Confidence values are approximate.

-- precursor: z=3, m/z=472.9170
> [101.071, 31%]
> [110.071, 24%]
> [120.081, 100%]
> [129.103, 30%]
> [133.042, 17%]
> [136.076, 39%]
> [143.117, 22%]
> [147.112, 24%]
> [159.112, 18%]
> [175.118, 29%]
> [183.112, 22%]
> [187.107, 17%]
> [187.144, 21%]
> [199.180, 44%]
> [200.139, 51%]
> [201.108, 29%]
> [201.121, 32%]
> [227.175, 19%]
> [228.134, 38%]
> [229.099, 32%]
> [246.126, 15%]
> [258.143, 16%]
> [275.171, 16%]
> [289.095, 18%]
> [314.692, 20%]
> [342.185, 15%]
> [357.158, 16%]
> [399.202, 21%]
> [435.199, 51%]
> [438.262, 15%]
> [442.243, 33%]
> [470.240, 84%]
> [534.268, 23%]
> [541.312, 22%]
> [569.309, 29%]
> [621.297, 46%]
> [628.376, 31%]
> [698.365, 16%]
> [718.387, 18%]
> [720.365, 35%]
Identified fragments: imm. Q (101.071); y1-H2O (129.103); imm. C(cam) (133.042); y1 (147.112); a2 (201.108); internal GAV (228.134); b2 (229.099); y2-NH3 (258.143); y2 (275.171); b3 (342.185); b4 (399.202); y3 (435.199); a5 (442.243); b5 (470.240); y4 (534.268); a6 (541.312); b6 (569.309); y5 (621.297); y6 (720.365)
Putative IDs:
- PMLGAVQVSVC[+57.0215]QK	99%
Modifications: carbamidomethylation on C11
Theoretical neutral mass: 1415.7265 Da
Precursor error: +1.9 ppm
Intensity explained: 50%
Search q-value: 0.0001
Precursor neutral mass: 1415.729 Da
Order taken from the database: P1-M2

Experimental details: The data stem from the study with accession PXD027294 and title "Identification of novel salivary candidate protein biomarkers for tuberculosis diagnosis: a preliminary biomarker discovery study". The sample was taken from Homo sapiens. Recorded for this sample: material: saliva. Peptides were produced with trypsin as the protease. Instrument used: Q Exactive. Fragmentation used: HCD.